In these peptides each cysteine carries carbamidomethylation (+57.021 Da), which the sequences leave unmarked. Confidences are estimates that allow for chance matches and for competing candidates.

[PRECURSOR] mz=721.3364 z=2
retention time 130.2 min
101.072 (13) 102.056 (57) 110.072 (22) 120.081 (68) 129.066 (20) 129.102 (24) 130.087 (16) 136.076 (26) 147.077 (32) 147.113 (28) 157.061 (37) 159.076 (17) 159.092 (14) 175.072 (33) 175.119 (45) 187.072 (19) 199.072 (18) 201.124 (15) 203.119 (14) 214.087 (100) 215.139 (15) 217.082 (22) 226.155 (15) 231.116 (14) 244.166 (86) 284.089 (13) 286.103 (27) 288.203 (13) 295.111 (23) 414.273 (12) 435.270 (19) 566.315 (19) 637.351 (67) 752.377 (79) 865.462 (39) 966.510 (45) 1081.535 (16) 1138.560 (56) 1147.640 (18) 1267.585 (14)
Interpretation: SSEGDTLDAMFLR
Confidence: high
Elemental formula: C60H96N16O23S; Precursor mass error: +1.9 ppm; Share of listed intensity explained: 60%; Bond coverage: 11 of 12; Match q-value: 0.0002; Precursor neutral mass: 1440.658 Da; Order not fixed by the main ion series: none
Ions assigned: 175.119 (y1), 288.203 (y2), 435.270 (y3), 566.315 (y4), 637.351 (y5), 752.377 (y6), 865.462 (y7), 966.510 (y8), 1081.535 (y9), 1138.560 (y10), 175.072 (b2), 157.061 (b2-H2O), 286.103 (b3-H2O), 147.077 (a2), 159.076 (internal-EG-CO), 187.072 (internal-EG), 199.072 (internal-SE-H2O), 215.139 (internal-TL), 217.082 (internal-SE), 102.056 (immonium E), 120.081 (immonium F)

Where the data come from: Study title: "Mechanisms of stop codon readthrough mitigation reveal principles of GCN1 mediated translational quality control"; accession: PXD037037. Species in the dataset: Caenorhabditis elegans and Homo sapiens. Proteins were proteolysed with trypsin. The measurements used Q Exactive HF as the mass spectrometer and HCD for fragmentation.